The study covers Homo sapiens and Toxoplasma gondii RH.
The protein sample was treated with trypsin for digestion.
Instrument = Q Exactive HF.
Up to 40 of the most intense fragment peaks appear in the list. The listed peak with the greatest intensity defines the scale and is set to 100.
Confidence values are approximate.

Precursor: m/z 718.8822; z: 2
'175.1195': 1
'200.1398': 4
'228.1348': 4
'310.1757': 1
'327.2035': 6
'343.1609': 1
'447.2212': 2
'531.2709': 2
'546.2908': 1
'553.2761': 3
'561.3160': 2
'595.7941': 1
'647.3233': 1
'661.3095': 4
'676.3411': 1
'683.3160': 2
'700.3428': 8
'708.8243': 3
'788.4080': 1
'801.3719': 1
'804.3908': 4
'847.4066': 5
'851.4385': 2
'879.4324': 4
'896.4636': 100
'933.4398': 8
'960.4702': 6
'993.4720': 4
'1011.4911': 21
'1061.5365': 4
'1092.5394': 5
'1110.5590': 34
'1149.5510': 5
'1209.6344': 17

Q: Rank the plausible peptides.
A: NLVVDPVFGTYGR (prob. 99%)

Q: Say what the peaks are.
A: y1 (175.1195), a2 (200.1398), b2 (228.1348), b3-NH3 (310.1757), b3 (327.2035), y5 (553.2761), y6-NH3 (683.3160), y6 (700.3428), y8-NH3 (879.4324), y8 (896.4636), y9-H2O (993.4720), y9 (1011.4911), y10 (1110.5590), y11 (1209.6344)

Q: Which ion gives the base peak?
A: At m/z 896.4636 the ion is y8, which denotes the last 8 residues (PVFGTYGR), charge 1+.

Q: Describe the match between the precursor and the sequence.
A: The expected m/z is 718.8803, making the error +2.7 ppm.